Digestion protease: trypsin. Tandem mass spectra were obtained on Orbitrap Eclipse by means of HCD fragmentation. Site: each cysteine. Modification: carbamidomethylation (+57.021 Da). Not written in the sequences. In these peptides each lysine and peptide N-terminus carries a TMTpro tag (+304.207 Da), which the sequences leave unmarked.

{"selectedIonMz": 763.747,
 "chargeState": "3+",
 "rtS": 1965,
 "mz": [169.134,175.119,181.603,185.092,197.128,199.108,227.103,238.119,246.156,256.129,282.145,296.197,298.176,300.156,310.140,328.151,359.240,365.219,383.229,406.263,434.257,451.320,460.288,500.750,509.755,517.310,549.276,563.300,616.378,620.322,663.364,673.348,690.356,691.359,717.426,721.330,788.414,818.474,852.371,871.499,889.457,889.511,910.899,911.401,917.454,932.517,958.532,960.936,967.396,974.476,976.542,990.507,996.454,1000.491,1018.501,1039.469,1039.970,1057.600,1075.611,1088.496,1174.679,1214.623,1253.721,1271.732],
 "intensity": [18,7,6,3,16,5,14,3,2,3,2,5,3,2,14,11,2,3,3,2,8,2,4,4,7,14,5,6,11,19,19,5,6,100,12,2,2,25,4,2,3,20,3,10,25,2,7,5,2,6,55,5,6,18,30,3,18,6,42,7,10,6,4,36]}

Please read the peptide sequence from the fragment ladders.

With a charge of 3+, the precursor at m/z 763.747 amounts to 2288.219 Da as a neutral molecule.

The y ladder begins at 19.018 (water plus a proton) and is read from the C-terminus:
y1 175.119: +156.101 = R
y2 246.156: +71.037 = A
y3 359.240: +113.084 = L/I
y4 460.288: +101.048 = T
y5 517.310: +57.022 = G
y6 616.378: +99.068 = V
y7 717.426: +101.048 = T
y8 818.474: +101.048 = T
y9 889.511: +71.037 = A
y10 976.542: +87.031 = S
y11 1075.611: +99.069 = V
y12 1174.679: +99.068 = V
y13 1271.732: +97.053 = P
Step from the last y ion to MH+: 1017.49 = an unread stretch

For the b series, read from the N-terminus and start from a proton (1.007):
b1 434.257: +433.250 = E with the terminal +304.21
b2 563.300: +129.043 = E
b3 620.322: +57.022 = G
b4 691.359: +71.037 = A
b5 788.414: +97.055 = P
b6 917.454: +129.040 = E
b7 1018.501: +101.047 = T
b9 1214.623: +196.122 = a gap (could be P + V, in either order)

EEGAPETPVVSATTVGTLAR, calculated mass 2288.218 Da, is the peptide that was matched. Telling L from I takes more than these masses.

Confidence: very high
Marked peaks:
691.359,b4+
976.542,y10+
1075.611,y11+
1271.732,y13+
1018.501,b7+
917.454,b6+
818.474,y8+
889.511,y9+
620.322,b3+
663.364,a4+
169.134,PV-CO internal
1000.491,b7-H2O+
197.128,PV internal
310.140,PET-H2O internal
517.310,y5+
227.103,PE internal
717.426,y7+
328.151,PET internal
616.378,y6+
1174.679,y12+
434.257,b1+
958.532,y10-H2O+
175.119,y1+
1214.623,b9+
563.300,b2+
1057.600,y11-H2O+
199.108,TP internal
296.197,PVV internal
673.348,b4-H2O+
990.507,a7+
1253.721,y13-H2O+
460.288,y4+
383.229,PVVS internal
889.457,a6+
298.176,TPV internal
359.240,y3+
871.499,y9-H2O+
406.263,a1+
788.414,b5+
246.156,y2+